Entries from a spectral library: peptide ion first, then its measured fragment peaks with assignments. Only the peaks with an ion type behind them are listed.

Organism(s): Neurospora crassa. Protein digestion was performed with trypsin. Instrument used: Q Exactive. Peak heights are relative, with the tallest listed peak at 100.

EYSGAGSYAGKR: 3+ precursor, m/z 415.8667
101.071	18	GA-CO internal
102.055	17	a1
112.087	6	Imm-R-NH3
117.066	10	SG-CO internal
129.066	12	GA internal
136.076	100	Imm-Y
145.061	23	SG internal
158.092	6	y1-NH3
175.119	38	y1
186.124	5	GK internal
198.087	4	SGA-H2O internal
216.097	6	SGA internal
265.118	16	a2
275.102	8	b2-H2O
292.128	6	YAG internal
297.670	8	y5²⁺
341.186	5	y6²⁺
360.236	18	y3
369.698	15	y7²⁺
405.217	12	y8²⁺
431.272	35	y4
433.729	8	y9²⁺
594.335	21	y5
681.367	12	y6
738.389	28	y7
809.418	6	y8
Match confidence: almost certain, 99%

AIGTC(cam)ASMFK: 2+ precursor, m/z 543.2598
104.053	6	Imm-M
120.081	20	Imm-F
129.102	24	y1-H2O
130.086	10	y1-NH3
131.081	3	GT-CO internal
133.043	7	Imm-C(cam)
141.066	3	GT-H2O internal
143.118	2	IG-CO internal
147.113	17	y1
157.134	100	a2
159.076	4	GT internal
171.113	3	IG internal
185.128	18	b2
219.080	2	SM internal
232.075	4	C(cam)A internal
242.151	4	b3
262.086	2	TC(cam) internal
276.170	3	y2-H2O
294.181	15	y2
301.096	9	GTC(cam)-H2O internal
319.107	8	GTC(cam) internal
390.143	2	GTC(cam)A internal
425.221	7	y3
442.194	4	y8-H2O²⁺
512.255	12	y4
583.291	8	y5
743.318	9	y6
844.370	3	y7
883.379	6	y8-H2O
901.389	26	y8
Match confidence: almost certain, 99%

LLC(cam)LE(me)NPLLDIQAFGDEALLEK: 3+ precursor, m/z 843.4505
101.071	26	Imm-Q
120.081	78	Imm-F
129.102	33	y1-H2O
130.086	22	y1-NH3
133.043	40	Imm-C(cam)
147.113	37	y1
183.149	26	PL-CO internal
199.180	58	a2
201.089	13	EA internal
201.123	59	LD-CO internal
211.144	27	PL internal
227.175	35	b2
229.118	34	LD internal
242.150	30	IQ internal
246.126	20	LC(cam)-CO internal
258.144	35	y2-H2O
274.122	32	LC(cam) internal
276.156	30	y2
316.113	19	DEA internal
320.124	17	FGD internal
324.227	16	PLL internal
325.186	15	NPL internal
357.178	17	DIQ internal
373.135	25	GDEA internal
387.206	72	b3
389.240	60	y3
417.180	38	C(cam)LE(me) internal
428.216	13	DIQA internal
439.254	100	PLLD internal
500.289	20	b4
502.325	35	y4
530.265	22	LC(cam)LE(me) internal
552.342	13	PLLDI internal
573.360	30	y5
601.807	13	y11-H2O²⁺
643.349	28	b5
702.398	26	y6
740.365	31	b6-NH3
757.390	92	b6
817.428	22	y7
837.417	16	b7-NH3
854.447	25	b7
874.449	85	y8
967.530	23	b8
1021.518	70	y9
1092.556	57	y10
1195.639	20	b10
1203.590	27	y11-NH3
1220.616	14	y11
Match confidence: highly likely, 90%